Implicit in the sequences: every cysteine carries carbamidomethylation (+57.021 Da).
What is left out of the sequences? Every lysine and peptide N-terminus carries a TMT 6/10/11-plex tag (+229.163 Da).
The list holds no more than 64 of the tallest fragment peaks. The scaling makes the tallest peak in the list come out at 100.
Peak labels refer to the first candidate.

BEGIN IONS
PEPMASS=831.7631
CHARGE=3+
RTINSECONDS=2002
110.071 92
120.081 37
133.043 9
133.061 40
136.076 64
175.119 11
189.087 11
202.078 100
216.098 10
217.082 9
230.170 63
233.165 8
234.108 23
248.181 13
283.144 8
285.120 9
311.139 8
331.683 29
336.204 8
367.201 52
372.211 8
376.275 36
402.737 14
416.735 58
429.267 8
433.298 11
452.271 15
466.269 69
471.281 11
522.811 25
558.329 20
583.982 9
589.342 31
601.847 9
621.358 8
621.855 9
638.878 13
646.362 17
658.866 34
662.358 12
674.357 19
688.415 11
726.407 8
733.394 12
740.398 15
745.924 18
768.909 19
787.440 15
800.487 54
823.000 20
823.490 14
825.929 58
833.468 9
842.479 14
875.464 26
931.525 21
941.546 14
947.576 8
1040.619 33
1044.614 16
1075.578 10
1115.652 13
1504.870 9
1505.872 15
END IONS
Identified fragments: 133.061 (y1 +N); 234.108 (y2 +T); 662.358 (b4); 331.683 (b4++); 733.394 (b5 +A); 367.201 (b5++); 416.735 (b6++ +V); 931.525 (b7 +V); 466.269 (b7++); 1044.614 (b8 +I); 522.811 (b8++); 1115.652 (b9 +A); 558.329 (b9++); 601.847 (b10++ +S); 658.866 (b12++ +GG); 740.398 (b13++ +Y); 768.909 (b14++ +G); 825.929 (b15++ +N); 875.464 (b16++ +V); 216.098 (y2-H2O); 217.082 (y2-NH3); 189.087 (internal-ST); 283.144 (internal-YF-CO); 311.139 (internal-YF); 110.071 (imm H); 120.081 (imm F); 136.076 (imm Y); 230.170 (whole tag)
Best match: HSAHAVVIASGGYGNVYFLSTN
Posterior probability: 99%
Intensity explained: 58%
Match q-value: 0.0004
Observed mass: 2492.267 Da
Specificity: one end was not made by the enzyme
Order not shown by the fragments: H1-H4, Y17-S20

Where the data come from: The analysed material came from Chryseobacterium sp. P567. Sample details: strain: WX1; material: cells; time: 24 h; medium: doxycycline degradation medium. The protease here was trypsin. MS/MS on Orbitrap Exploris 480, fragmentation by HCD.